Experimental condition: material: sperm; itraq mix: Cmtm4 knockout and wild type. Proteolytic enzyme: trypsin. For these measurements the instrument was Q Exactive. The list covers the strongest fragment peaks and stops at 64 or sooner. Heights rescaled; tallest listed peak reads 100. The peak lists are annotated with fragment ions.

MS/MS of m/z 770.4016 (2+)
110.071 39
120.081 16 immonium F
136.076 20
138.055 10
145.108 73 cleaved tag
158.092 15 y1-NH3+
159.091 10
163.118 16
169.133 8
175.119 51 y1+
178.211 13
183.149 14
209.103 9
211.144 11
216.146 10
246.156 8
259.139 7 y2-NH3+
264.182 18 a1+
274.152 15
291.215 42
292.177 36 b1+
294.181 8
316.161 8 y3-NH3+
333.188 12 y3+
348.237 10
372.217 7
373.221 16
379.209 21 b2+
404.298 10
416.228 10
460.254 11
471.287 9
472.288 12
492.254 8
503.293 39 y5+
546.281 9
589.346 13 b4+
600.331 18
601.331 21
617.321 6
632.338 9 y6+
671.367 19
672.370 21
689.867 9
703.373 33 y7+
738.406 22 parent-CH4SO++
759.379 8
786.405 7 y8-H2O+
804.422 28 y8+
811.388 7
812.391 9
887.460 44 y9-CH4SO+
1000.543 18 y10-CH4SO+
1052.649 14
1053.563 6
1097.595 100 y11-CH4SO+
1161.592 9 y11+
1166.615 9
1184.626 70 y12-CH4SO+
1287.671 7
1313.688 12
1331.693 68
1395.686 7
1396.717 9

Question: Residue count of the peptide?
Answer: 13 amino acid residues.

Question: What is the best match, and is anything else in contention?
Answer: [iTRAQ4plex]-FSPLM[Oxidation]TAEGLGTR
Conf.: 0.99

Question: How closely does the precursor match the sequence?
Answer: Referenced to the computed m/z of 770.4015, the error is +0.1 ppm.

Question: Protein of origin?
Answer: Pyridoxal-dependent decarboxylase domain-containing protein 1 (Pdxdc1, Q99K01), residues 459 to 471.

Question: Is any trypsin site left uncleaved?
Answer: The peptide contains none.